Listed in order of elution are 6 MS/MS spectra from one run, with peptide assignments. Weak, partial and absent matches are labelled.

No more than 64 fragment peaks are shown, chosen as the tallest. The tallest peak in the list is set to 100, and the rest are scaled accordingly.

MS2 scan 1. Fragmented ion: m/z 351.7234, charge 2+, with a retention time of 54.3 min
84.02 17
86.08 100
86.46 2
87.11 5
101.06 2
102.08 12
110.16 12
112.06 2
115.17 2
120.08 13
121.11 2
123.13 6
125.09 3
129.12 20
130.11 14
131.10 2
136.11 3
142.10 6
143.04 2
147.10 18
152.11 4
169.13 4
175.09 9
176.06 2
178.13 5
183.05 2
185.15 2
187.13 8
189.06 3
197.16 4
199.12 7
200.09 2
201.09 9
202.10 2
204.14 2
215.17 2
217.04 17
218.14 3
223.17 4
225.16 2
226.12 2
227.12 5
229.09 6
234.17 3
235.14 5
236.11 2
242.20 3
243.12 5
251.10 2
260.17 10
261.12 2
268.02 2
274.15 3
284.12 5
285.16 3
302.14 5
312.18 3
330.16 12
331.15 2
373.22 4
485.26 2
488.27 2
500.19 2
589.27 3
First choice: no peptide assigned

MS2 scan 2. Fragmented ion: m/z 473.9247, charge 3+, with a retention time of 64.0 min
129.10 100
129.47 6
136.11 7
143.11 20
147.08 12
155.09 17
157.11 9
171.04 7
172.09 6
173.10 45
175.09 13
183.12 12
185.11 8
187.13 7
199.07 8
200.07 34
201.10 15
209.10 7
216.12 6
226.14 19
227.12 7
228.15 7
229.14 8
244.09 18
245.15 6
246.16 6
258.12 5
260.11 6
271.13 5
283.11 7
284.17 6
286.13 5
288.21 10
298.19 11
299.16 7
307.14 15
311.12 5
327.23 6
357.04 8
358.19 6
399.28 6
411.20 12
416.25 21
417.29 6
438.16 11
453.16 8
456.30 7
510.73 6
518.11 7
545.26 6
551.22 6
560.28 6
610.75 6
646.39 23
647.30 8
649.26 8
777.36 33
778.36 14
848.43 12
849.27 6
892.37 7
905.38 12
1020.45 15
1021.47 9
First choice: no peptide assigned

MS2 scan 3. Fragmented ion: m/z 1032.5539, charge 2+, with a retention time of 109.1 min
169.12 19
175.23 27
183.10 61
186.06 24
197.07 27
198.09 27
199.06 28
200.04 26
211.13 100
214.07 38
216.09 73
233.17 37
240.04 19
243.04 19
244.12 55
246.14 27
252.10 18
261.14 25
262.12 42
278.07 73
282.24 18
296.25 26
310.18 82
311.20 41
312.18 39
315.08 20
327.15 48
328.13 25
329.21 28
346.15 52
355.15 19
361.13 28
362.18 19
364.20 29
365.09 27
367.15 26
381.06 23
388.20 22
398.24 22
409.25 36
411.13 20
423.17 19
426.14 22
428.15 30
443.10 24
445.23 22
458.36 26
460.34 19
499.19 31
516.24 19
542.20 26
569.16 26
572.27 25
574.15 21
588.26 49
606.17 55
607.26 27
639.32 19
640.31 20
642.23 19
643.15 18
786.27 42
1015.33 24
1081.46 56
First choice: YNSKLPIVVYTPDNVDVK 0.75
Fragment ions:
m/z 278.07: b2
m/z 606.17: b5
m/z 588.26: b5-H2O
m/z 786.27: y7
m/z 361.13: y3
m/z 246.14: y2
m/z 607.26: b5 isotope
m/z 261.14: b2-NH3
m/z 443.10: y4-NH3
m/z 574.15: y5
m/z 460.34: y4

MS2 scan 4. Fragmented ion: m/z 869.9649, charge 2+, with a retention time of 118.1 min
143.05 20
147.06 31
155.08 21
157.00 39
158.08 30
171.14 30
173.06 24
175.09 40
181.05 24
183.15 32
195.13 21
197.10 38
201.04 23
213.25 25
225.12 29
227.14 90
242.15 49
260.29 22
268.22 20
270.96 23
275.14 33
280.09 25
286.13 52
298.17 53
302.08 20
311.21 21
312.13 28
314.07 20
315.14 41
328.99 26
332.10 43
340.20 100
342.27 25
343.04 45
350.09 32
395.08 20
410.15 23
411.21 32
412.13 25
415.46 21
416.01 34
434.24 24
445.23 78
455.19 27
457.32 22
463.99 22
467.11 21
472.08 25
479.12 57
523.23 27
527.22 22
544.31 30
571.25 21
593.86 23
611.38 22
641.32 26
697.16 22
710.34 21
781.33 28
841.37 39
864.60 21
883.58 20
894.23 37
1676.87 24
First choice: GDLGVEIGDPELVGIQK 0.95
Molecular formula: C76H127N19O27
Bond coverage: 10 of 16
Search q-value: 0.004
Fragment ions:
m/z 445.23: y4
m/z 286.13: b3
m/z 343.04: b4
m/z 315.14: a4
m/z 841.37: y16²⁺
m/z 275.14: y2
m/z 147.06: y1
m/z 544.31: y5
m/z 173.06: b2
m/z 527.22: y5-NH3
m/z 155.08: b2-H2O
m/z 571.25: b6
m/z 883.58: y8
m/z 268.22: b3-H2O

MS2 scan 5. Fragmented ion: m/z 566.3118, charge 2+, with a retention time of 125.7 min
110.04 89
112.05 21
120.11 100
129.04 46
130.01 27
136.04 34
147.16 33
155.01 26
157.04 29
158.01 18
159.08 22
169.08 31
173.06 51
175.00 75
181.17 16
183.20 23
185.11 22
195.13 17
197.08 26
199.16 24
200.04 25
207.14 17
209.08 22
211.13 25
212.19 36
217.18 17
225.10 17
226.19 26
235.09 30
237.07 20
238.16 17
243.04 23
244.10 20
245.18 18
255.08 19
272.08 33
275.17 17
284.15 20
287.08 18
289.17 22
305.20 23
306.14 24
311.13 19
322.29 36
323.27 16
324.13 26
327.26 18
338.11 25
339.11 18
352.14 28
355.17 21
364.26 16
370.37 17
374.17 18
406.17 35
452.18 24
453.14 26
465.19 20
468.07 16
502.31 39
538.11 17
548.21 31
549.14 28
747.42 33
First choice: unassigned

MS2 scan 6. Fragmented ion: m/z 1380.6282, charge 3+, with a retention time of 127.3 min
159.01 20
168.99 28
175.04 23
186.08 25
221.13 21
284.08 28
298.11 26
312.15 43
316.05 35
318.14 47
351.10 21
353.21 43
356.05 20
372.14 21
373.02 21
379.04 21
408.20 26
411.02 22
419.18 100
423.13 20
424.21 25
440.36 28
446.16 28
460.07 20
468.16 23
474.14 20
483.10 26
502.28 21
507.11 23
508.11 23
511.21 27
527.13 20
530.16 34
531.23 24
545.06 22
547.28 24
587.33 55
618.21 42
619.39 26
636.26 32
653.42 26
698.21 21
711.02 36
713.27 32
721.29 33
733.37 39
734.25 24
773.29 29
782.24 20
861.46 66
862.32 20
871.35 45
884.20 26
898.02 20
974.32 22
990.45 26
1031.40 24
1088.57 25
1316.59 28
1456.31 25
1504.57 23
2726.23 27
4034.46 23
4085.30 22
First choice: unidentified

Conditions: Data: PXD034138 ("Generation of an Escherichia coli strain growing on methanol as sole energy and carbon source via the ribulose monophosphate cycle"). Taxonomy: Escherichia coli. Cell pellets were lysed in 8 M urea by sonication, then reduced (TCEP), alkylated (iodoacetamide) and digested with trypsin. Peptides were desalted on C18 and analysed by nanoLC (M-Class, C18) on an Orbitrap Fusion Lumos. Conditions of this sample: material: cells. The digest was prepared with trypsin. Instrument used: Orbitrap Fusion Lumos. Fragment masses are of low resolution, good to about 0.5 m/z.